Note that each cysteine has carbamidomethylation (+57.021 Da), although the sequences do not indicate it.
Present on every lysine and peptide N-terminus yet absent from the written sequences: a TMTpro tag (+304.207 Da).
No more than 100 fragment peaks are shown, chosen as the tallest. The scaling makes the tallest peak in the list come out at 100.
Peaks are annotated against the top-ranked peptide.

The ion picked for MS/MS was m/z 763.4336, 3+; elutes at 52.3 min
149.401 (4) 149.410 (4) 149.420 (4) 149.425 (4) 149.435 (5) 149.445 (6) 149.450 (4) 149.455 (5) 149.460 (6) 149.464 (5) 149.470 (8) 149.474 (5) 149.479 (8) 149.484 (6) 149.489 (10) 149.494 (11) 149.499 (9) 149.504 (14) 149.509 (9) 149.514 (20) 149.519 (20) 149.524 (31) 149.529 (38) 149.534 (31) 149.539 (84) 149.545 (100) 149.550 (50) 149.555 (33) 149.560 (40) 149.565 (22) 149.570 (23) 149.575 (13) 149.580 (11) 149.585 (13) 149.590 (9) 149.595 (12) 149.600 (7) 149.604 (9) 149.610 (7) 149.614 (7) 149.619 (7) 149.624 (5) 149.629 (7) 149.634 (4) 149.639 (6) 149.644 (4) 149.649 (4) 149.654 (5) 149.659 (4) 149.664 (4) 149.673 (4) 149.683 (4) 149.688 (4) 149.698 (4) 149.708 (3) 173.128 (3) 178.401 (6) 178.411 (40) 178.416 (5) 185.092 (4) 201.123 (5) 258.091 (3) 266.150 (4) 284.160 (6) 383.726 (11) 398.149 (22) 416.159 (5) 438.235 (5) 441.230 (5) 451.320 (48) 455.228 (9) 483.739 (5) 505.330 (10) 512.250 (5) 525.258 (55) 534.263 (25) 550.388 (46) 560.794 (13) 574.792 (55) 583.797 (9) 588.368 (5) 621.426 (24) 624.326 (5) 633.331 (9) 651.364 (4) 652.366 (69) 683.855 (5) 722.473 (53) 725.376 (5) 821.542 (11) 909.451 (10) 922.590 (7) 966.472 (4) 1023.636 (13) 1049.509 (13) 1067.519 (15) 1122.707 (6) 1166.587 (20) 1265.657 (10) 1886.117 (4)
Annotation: {"416.159": "internal PCGT", "451.320": "y1", "505.330": "b2", "550.388": "y2", "588.368": "b3-CH4SO", "621.426": "y3", "652.366": "b3", "722.473": "y4", "821.542": "y5", "909.451": "b5", "922.590": "y6", "966.472": "b6", "1023.636": "y7", "1049.509": "b7-H2O", "1067.519": "b7", "1122.707": "y8", "1166.587": "b8", "1265.657": "b9"}
Best candidate: TVM(ox)PCGTVVTTVTAVK
Estimated confidence: 0.99
Modified residues: oxidation on M3
Precursor error: +0.6 ppm
Bond coverage: 13 of 15
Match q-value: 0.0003
Order taken from the database: T1-V2, P4-C5

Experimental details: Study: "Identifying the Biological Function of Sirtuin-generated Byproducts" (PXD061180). The material is from Homo sapiens. The sample was digested using trypsin. For these measurements the instrument was Orbitrap Fusion Lumos and fragmentation was done by HCD.